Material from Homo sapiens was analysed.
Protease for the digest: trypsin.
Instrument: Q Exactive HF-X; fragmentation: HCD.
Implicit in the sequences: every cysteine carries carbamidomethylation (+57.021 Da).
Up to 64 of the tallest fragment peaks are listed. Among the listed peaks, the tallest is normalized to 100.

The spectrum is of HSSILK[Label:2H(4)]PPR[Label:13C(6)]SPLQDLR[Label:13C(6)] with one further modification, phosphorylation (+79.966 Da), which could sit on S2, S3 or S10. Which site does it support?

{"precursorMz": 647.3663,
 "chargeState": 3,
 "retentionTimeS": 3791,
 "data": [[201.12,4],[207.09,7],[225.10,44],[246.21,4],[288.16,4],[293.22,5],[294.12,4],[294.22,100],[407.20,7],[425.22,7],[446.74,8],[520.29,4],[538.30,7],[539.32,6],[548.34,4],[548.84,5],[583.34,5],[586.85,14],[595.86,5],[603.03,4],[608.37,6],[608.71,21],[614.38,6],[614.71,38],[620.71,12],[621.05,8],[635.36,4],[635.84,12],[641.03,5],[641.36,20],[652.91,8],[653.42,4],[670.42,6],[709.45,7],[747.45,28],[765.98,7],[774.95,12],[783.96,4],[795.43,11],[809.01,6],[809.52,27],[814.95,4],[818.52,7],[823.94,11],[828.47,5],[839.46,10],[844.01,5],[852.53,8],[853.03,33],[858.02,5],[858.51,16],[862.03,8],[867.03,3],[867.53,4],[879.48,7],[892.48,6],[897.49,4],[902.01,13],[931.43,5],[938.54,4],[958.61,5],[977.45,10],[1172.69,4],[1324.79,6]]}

The peptide is HSSILK[Label:2H(4)]PPR[Label:13C(6)]S[Phospho]PLQDLR[Label:13C(6)], with the modification on S10. Ion evidence (b4 at 425.22, b5 at 538.30 and y10²⁺ at 635.84) fits S10, not S3. Compatible with b2 at 225.10, y10²⁺ at 635.84 and y14²⁺ at 858.51: S10. Not compatible: S2.

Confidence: confident, 99%
Fragment matches: y2 +LR[Label:13C(6)] 294.22; y6 747.45; y10²⁺ 635.84; y14²⁺ 858.51; y15²⁺ +S 902.01; b2 +HS 225.10; b4 +SI 425.22; b5 +L 538.30; b6 +K[Label:2H(4)] 670.42; b14²⁺ 823.94; y10-H3PO4 1172.69; y10-H3PO4²⁺ 586.85; y11-H3PO4²⁺ 652.91; y12-H3PO4²⁺ 709.45; y14-H3PO4²⁺ 809.52; y15-H3PO4²⁺ 853.03; b2-H2O 207.09; b3-H2O 294.12; b4-H2O 407.20; b5-H2O 520.29; b10-H3PO4²⁺ 548.34; b14-H3PO4²⁺ 774.95; b14-H2O²⁺ 814.95; parent-H3PO4³⁺ 614.71; parent-H2O³⁺ 641.36; internal SI 201.12; internal LK[Label:2H(4)] 246.21; internal SSI 288.16; b10-H3PO4²⁺ isotope 548.84